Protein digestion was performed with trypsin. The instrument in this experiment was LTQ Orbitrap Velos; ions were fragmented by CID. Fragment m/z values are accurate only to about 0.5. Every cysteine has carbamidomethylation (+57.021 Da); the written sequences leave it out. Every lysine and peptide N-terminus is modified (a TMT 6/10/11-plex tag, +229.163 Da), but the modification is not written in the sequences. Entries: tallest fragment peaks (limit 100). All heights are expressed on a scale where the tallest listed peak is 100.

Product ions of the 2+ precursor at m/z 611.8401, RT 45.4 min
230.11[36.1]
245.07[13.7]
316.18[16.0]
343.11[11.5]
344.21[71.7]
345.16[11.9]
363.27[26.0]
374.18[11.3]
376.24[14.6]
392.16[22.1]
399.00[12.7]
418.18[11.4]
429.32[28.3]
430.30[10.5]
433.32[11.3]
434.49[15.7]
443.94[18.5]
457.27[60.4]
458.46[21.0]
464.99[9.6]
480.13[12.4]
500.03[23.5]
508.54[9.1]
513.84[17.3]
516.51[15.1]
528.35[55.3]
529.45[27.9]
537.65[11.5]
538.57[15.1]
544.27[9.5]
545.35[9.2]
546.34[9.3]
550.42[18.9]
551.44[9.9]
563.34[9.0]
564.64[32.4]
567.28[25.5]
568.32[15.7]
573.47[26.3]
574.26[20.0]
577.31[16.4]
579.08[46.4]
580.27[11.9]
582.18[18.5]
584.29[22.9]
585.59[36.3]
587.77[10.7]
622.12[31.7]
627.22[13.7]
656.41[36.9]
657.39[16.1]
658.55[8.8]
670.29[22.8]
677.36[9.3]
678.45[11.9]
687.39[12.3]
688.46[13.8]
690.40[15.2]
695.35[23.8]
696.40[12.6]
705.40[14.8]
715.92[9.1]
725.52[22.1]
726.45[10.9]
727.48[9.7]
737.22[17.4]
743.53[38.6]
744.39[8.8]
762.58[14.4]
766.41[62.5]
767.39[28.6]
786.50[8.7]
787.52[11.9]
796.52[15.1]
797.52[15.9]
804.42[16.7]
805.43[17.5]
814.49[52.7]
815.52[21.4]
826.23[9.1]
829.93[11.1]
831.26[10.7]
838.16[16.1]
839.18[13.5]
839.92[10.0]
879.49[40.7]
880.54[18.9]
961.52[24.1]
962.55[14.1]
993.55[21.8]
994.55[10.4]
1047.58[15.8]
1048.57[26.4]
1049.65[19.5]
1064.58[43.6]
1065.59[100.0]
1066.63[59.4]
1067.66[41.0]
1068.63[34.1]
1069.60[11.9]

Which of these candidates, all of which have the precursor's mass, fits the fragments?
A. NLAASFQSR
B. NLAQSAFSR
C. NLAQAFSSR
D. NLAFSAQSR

Option B, NLAQSAFSR.

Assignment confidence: high, 99%
Marked peaks: b1 344.21, y7 766.41, b2 457.27, b3 528.35, b6 814.49, y8 879.49, b5 743.53, b4 656.41, y7 M+1 767.39, a2 429.32, b8 1048.57, y5 567.28, b7 961.52, y6 695.35, b6 M+1 815.52, b2 M+1 458.46, b8 M+1 1049.65, y8 M+1 880.54, b4 M+1 657.39, a1 316.18, b6-H2O 796.52, b7 M+1 962.55, y6 M+1 696.40, y6-H2O 677.36, b5 M+1 744.39